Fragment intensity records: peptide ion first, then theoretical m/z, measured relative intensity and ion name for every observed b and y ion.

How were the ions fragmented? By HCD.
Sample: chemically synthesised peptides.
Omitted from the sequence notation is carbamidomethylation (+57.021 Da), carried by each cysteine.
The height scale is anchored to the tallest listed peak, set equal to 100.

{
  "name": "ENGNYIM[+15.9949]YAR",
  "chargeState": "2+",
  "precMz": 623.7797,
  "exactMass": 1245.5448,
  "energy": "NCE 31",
  "msms": [[175.119, 22, "y1+"], [244.093, 10, "b2+"], [246.156, 24, "y2+"], [301.114, 3, "b3+"], [335.173, 2, "y5++"], [409.219, 49, "y3+"], [415.157, 2, "b4+"], [416.705, 5, "y6++"], [473.726, 1, "y7++"], [502.237, 3, "y8++"], [556.255, 100, "y4+"], [559.258, 1, "y9++"], [578.221, 3, "b5+"], [669.339, 73, "y5+"], [832.402, 43, "y6+"], [946.445, 13, "y7+"], [1003.467, 30, "y8+"], [1117.510, 1, "y9+"]]
}

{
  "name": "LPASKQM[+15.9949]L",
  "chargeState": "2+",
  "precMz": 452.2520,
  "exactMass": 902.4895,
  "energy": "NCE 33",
  "msms": [[132.102, 2, "y1+"], [211.144, 8, "b2+"], [279.137, 5, "y2+"], [282.181, 1, "b3+"], [313.187, 1, "b6++"], [347.184, 1, "y6++"], [369.213, 1, "b4+"], [386.705, 9, "b7++"], [395.710, 100, "y7++"], [407.196, 8, "y3+"], [497.308, 1, "b5+"], [535.291, 7, "y4+"], [622.323, 33, "y5+"], [625.367, 1, "b6+"], [693.360, 47, "y6+"], [772.402, 1, "b7+"], [790.413, 20, "y7+"]]
}

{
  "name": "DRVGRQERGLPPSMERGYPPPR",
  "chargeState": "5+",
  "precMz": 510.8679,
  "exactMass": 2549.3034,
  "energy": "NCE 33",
  "msms": [[175.119, 67, "y1+"], [233.642, 15, "y4++"], [272.172, 6, "y2+"], [292.667, 8, "b5++"], [333.181, 15, "b8+++"], [352.188, 13, "b9+++"], [369.224, 24, "y3+"], [389.883, 16, "b10+++"], [421.217, 6, "b7++"], [421.735, 14, "y7++"], [422.234, 23, "b11+++"], [429.549, 12, "y11+++"], [461.899, 15, "y12+++"], [466.277, 36, "y4+"], [483.595, 10, "b13+++"], [486.257, 18, "y8++"], [499.268, 8, "b8++"], [527.276, 12, "b14+++"], [551.777, 9, "y9++"], [570.635, 17, "y15+++"], [595.293, 49, "y10++"], [629.341, 15, "y5+"], [643.819, 100, "y11++"], [656.335, 20, "y17+++"], [686.362, 19, "y6+"], [692.346, 41, "y12++"], [695.685, 10, "b18+++"], [777.398, 8, "y14++"]]
}